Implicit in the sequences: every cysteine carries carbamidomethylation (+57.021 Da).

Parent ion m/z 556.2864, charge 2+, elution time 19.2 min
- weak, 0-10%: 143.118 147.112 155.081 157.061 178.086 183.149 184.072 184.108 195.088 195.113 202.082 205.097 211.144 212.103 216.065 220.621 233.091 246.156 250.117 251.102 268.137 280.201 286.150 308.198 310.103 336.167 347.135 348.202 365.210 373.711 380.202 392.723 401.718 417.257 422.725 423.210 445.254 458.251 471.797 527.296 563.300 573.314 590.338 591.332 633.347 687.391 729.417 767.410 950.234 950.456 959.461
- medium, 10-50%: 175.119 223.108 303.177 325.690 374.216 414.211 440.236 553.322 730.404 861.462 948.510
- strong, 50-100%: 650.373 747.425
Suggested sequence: YSNPPIHGAR (0.99)
Theoretical neutral mass: 1110.5570 Da
Mass error: +1.1 ppm
Cleavages seen: 8 of 9
Taxon: Madurella mycetomatis
Specificity: one end was not made by the enzyme
What each peak is:
  175.119 y1
  246.156 y2
  303.177 y3
  440.236 y4
  553.322 y5
  650.373 y6
  325.690 y6++
  747.425 y7
  374.216 y7++
  861.462 y8
  251.102 b2
  286.150 y3-NH3
  423.210 y4-NH3
  633.347 y6-NH3
  730.404 y7-NH3
  422.725 y8-NH3++
  233.091 b2-H2O
  347.135 b3-H2O
  223.108 a2
  183.149 internal-PI-CO
  184.072 internal-SN-H2O
  184.108 internal-NP-CO
  195.088 internal-HG
  195.113 internal-PP
  202.082 internal-SN
  211.144 internal-PI
  212.103 internal-NP
  308.198 internal-PPI
  348.202 internal-PIH
  445.254 internal-PPIH
  573.314 internal-PPIHGA

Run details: The origin of the sample is Madurella mycetomatis. Sample details: strain: MM55; material: mycelia; treatment: iron limitation; time: 7 days; medium: iron-deplete yeast nitrogen base with glucose and glutamine, pH 6.5; extract: SDS lysate, FASP tryptic digest. The protease used was trypsin. Instrument = Q Exactive; fragmentation = HCD.